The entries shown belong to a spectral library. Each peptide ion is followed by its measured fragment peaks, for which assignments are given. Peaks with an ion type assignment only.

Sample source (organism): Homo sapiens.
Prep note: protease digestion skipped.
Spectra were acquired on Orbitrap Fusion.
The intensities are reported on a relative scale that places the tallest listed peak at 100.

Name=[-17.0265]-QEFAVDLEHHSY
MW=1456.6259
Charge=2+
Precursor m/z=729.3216
mz        Int. %    label
-----------------------------
110.0714  8         immonium H
120.0809  75        immonium F
360.1564  11        a3
388.1495  100       b3
406.1734  16        y3
459.1892  45        b4
495.2197  8         internal DLEH
543.2311  15        y4
785.3566  12        y6
882.3765  10        y7-H2O
900.3845  68        y7
999.4531  26        y8
$$$$
Confidence: 99%